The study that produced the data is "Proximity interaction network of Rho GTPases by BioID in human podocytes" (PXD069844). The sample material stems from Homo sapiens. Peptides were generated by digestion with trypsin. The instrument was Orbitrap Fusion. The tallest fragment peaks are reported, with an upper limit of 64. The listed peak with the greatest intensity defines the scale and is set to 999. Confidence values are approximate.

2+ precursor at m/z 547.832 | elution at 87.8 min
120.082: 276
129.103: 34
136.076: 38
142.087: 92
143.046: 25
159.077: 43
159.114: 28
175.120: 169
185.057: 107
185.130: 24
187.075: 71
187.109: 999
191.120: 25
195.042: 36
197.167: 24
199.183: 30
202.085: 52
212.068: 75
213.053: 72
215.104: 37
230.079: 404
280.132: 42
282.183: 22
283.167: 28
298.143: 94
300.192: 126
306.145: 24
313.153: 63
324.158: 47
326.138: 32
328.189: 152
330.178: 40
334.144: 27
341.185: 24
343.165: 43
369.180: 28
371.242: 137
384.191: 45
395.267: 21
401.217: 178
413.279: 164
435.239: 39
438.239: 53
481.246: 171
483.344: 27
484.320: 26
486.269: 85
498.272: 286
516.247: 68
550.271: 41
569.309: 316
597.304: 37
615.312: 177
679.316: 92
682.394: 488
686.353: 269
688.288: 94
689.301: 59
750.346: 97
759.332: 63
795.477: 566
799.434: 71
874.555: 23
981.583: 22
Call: IK(+58.01)IIAPPER, 0.75
Observed mass: 1093.649 Da
Explained peaks:
175.12	y1
282.18	b2-H2O
283.17	b2-NH3
300.19	b2
306.15	int. PPE-H2O
324.16	int. PPE
384.19	y3-NH3
395.27	b3-H2O
401.22	y3
413.28	b3
481.25	y4-NH3
484.32	int. K(+58.01)IIA
498.27	y4
569.31	y5
682.39	y6
795.48	y7
981.58	y8